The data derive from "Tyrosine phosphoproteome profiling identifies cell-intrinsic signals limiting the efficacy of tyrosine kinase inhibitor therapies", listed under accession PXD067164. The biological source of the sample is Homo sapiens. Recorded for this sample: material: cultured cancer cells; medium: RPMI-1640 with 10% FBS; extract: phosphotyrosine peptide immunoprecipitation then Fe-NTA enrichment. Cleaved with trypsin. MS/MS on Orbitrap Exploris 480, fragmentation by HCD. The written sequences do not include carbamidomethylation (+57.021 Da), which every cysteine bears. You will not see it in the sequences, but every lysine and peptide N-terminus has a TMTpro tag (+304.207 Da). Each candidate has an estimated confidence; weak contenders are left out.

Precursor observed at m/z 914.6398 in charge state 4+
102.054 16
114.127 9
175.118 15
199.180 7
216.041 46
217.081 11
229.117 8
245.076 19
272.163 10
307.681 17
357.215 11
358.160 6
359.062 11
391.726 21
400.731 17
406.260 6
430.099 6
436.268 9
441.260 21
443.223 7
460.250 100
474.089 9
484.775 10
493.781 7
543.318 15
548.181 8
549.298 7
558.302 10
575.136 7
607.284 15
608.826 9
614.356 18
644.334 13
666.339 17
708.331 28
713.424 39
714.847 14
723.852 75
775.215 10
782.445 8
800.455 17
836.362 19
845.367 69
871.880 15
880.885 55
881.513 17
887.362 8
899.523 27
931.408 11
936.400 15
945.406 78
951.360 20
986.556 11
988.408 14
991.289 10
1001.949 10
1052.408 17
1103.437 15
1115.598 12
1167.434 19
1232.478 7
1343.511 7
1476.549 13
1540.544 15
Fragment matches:
175.118: y1+ +R
460.250: y4+ +PST
607.284: y5+ +M(ox)
708.331: y6+ +T
951.360: y7+ +Y(ph)
1052.408: y8+ +T
1167.434: y9+ +D
1540.544: y12+ +DEE
406.260: b1+ +T
543.318: b2+ +H
272.163: b2++
614.356: b3+ +A
307.681: b3++
713.424: b4+ +V
357.215: b4++
800.455: b5+ +S
400.731: b5++
899.523: b6+ +V
986.556: b7+ +S
493.781: b7++
1115.598: b8+ +E
558.302: b8++
608.826: b9++ +T
666.339: b10++ +D
723.852: b11++ +D
845.367: b12++ +Y(ph)
880.885: b13++ +A
945.406: b14++ +E
1001.949: b15++ +I
443.223: y4-NH3+
644.334: y6-CH4SO+
887.362: y7-CH4SO+
988.408: y8-CH4SO+
1103.437: y9-CH4SO+
1232.478: y10-CH4SO+
1476.549: y12-CH4SO+
782.445: b5-H2O+
391.726: b5-H2O++
881.513: b6-H2O+
441.260: b6-H2O++
484.775: b7-H2O++
549.298: b8-H2O++
714.847: b11-H2O++
836.362: b12-H2O++
871.880: b13-H2O++
936.400: b14-H2O++
217.081: SE internal
229.117: ID internal
245.076: DE internal
358.160: IDE internal
359.062: DY(ph) internal
430.099: DY(ph)A internal
474.089: DDY(ph) internal
575.136: TDDY(ph) internal
102.054: Imm-E
216.041: Imm-Y(ph)
Best match: THAVSVSETDDY(ph)AEIIDEEDTY(ph)TM(ox)PSTR, very high, 99%
Mods: phosphorylation on Y12, phosphorylation on Y22 and oxidation on M24
Theoretical neutral mass: 3654.5170 Da
Bonds covered: 23 of 27
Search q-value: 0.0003
Source protein: Focal adhesion kinase 1 (PTK2, Q05397)
Location: 386-413
Protein's organism: Homo sapiens
Order not fixed by the main ion series: D17-E19, P25-T27